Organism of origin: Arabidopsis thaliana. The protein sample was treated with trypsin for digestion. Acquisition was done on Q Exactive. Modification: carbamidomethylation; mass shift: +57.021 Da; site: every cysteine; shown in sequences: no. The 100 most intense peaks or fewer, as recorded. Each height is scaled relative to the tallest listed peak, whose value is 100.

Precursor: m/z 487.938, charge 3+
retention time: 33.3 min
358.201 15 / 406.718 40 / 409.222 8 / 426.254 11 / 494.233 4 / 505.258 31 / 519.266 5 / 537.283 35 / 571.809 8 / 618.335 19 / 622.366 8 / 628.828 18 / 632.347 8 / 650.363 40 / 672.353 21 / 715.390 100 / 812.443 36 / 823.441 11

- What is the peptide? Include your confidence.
  AHSLQLPPLWSGR
Assignment confidence: 99%
Runners-up: nothing close

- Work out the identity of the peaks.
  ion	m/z
y6++	358.201
y7++	406.718
b4	409.222
y4	505.258
b5-H2O	519.266
b5	537.283
y5	618.335
a6	622.366
b6-H2O	632.347
b6	650.363
y6	715.390
y7	812.443

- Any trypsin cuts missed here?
  No, none.

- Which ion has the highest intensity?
  The peak at m/z 715.390 comes from y6, that is, the last 6 residues (PLWSGR), charge 1+.

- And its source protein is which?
  Thaumatin-like protein (At1g18250, P50699), residues 58 to 70 (shared; other genes: 4).

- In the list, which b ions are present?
  b4, b5 and b6.